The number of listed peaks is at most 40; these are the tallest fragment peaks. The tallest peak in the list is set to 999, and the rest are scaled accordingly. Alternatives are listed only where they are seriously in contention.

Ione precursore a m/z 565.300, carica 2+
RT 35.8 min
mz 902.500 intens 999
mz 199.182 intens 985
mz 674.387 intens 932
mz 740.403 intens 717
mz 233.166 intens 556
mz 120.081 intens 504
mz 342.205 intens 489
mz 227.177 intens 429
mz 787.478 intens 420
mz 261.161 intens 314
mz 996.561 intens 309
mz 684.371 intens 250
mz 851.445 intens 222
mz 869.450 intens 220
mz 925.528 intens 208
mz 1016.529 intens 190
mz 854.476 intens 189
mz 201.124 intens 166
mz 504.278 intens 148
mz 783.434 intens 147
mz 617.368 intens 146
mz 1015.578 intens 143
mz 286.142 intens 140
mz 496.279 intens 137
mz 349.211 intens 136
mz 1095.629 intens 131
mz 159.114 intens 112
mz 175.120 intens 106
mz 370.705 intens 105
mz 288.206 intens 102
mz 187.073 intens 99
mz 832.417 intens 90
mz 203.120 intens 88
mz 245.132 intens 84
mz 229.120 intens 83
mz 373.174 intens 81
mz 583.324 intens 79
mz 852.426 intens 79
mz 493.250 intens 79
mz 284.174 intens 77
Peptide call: IFEPFFTTK
Confidence: toss-up
Other possibilities: LFEPFFTTK [long shot]
Peaks accounted for for the first candidate: 349.21 -> y3; 496.28 -> y4; 740.40 -> y6; 370.71 -> y6(2+); 869.45 -> y7; 261.16 -> b2; 852.43 -> y7-17; 233.17 -> a2; 493.25 -> int. PFFT; 120.08 -> immonium F
Probable co-eluting peptide: LLDIGLSELR (2+), giving 175.12 -> y1; 227.18 -> b2; 288.21 -> y2; 342.21 -> b3; 504.28 -> y4; 617.37 -> y5; 674.39 -> y6; 787.48 -> y7; 902.50 -> y8

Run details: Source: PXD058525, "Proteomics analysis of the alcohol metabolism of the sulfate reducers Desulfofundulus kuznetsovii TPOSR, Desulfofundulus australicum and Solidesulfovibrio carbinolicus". Experimental condition: material: cells; genotype: wild type; treatment: electron donor: methanol; dose: 20 mM; medium: sulfate basal medium with cobalt and vitamin B12; time: mid-exponential phase. Protease used: trypsin. Spectra were recorded on Orbitrap Exploris 480 using HCD fragmentation.